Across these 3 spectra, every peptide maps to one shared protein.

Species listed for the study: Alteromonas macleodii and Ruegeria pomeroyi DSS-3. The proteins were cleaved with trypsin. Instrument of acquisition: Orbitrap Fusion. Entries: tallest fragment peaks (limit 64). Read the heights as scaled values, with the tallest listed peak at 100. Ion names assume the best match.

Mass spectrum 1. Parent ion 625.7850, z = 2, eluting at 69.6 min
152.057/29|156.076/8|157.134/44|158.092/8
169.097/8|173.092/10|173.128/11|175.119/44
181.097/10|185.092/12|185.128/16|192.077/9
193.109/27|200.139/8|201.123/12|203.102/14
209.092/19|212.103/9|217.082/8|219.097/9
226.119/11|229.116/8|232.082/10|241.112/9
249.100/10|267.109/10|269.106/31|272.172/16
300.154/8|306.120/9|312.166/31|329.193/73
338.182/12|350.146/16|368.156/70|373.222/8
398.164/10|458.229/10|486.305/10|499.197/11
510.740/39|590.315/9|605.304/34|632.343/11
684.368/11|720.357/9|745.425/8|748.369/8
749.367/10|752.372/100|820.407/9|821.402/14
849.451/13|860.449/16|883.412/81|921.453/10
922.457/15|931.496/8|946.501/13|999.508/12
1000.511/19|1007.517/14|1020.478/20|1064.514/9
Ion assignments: 158.09 (y1-NH3); 175.12 (y1); 203.10 (a2); 241.11 (internal HM-CO); 249.10 (internal EH-H2O); 267.11 (internal EH); 269.11 (internal HM); 312.17 (y3-NH3); 329.19 (y3); 350.15 (b3-H2O); 368.16 (b3); 499.20 (b4); 510.74 (y8++); 605.30 (y5); 752.37 (y6); 883.41 (y7); 1020.48 (y8)
Best hit: TEHMFFEPGR
Confidence in the match: 0.99

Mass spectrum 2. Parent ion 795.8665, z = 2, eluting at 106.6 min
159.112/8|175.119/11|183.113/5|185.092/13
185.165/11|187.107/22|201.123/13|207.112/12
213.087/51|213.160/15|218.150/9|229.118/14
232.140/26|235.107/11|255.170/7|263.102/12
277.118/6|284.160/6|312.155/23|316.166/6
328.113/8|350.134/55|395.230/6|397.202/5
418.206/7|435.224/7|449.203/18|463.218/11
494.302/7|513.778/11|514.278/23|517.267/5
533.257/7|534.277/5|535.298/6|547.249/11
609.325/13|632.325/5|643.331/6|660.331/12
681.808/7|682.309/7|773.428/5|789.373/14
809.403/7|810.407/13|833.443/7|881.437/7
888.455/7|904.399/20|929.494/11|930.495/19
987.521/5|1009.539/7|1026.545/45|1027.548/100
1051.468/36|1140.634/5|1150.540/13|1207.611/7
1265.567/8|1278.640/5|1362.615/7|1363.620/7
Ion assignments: 175.12 (y1); 201.12 (a2); 229.12 (b2); 232.14 (y2); 312.16 (internal PDV); 328.11 (internal DPD); 418.21 (y4); 547.25 (y5); 660.33 (y6); 681.81 (y12++); 682.31 (y12++ isotope); 789.37 (y7); 904.40 (y8); 1051.47 (y9); 1150.54 (y10); 1265.57 (y11); 1362.62 (y12); 1363.62 (y12 isotope)
Best hit: LDPDVFDEIEADGR
Confidence in the match: 0.99
Apparently also in the isolation window: VSFDLPPSLVDAEAK (2+, m/z 794.42): 187.11 (b2); 218.15 (y2); 449.20 (b4); 533.26 (y5); 632.33 (y6); 929.49 (y9); 1026.55 (y10)

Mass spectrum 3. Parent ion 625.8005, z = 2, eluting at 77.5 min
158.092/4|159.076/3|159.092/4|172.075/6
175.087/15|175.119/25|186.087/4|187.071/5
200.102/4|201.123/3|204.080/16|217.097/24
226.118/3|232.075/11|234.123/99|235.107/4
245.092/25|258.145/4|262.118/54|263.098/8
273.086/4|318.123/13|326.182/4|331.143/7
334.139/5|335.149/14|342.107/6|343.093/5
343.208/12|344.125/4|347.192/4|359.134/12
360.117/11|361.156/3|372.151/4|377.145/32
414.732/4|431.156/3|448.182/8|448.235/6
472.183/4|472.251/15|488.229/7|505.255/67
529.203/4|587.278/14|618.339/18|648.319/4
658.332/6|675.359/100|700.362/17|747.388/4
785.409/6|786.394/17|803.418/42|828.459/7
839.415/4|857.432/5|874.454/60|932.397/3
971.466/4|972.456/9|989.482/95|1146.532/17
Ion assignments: 158.09 (y1-NH3); 159.08 (internal DA-CO); 175.12 (y1); 186.09 (internal QG); 187.07 (internal DA); 200.10 (internal AQ); 234.12 (a2); 245.09 (b2-NH3); 262.12 (b2); 318.12 (y2-NH3); 331.14 (internal GLC[Carbamidomethyl]); 334.14 (internal FDA); 335.15 (y2); 359.13 (b3-H2O); 360.12 (b3-NH3); 372.15 (internal DAQG); 377.15 (b3); 431.16 (b4-NH3); 448.18 (b4); 448.24 (y3); 488.23 (y4-NH3); 505.26 (y4); 618.34 (y5); 658.33 (y6-NH3); 675.36 (y6); 786.39 (y7-NH3); 803.42 (y7); 857.43 (y8-NH3); 874.45 (y8); 971.47 (y9-H2O); 972.46 (y9-NH3); 989.48 (y9)
Best hit: NFDAQGIGLC[Carbamidomethyl]R
Confidence in the match: 0.99

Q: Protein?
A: Pyruvate, phosphate dikinase (ppdK, Q5LTQ4, Ruegeria pomeroyi).

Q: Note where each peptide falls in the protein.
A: LDPDVFDEIEADGR (130-143), NFDAQGIGLCR (521-531), TEHMFFEPGR (532-541).

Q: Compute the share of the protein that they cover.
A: Coverage 4% (35/849 residues).